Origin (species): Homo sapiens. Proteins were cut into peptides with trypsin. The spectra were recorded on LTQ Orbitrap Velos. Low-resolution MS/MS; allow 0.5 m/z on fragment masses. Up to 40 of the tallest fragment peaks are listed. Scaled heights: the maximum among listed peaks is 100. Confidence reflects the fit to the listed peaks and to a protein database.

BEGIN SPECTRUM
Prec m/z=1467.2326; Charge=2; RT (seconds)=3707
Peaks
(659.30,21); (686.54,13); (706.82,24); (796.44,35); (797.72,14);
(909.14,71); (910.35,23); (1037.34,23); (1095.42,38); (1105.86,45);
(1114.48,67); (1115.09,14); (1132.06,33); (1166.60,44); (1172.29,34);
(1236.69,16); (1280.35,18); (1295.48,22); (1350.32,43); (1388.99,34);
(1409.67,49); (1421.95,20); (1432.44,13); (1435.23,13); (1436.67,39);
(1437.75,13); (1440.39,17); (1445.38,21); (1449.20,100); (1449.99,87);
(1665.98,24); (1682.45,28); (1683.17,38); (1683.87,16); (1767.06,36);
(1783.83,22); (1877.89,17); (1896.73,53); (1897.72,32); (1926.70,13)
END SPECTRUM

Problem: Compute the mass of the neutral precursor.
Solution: Computed: 2932.451 Da. Method: (m/z − 1.00728) × 2.

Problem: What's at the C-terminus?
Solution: R, that is, arginine.

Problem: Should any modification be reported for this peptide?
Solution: Yes. To report: carbamidomethylation on C12.

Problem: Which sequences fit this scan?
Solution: FSKVEDMAELTC[Carbamidomethyl]LNEASVLHNLKER
Probability: 99%

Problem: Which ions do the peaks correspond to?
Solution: 909.14 (y7) | 1114.48 (y19^2+) | 1896.73 (y16) | 1409.67 (y12) | 1166.60 (y10) | 1350.32 (y23^2+) | 1095.42 (y9) | 796.44 (y6) | 1172.29 (y20^2+) | 1897.72 (y16 iso1) | 1037.34 (b9) | 1783.83 (y15) | 1295.48 (y11) | 659.30 (y5) | 1236.69 (y21^2+)

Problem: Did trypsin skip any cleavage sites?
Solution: Number missed: 2, directly after K3 and K23.

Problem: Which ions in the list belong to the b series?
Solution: b9.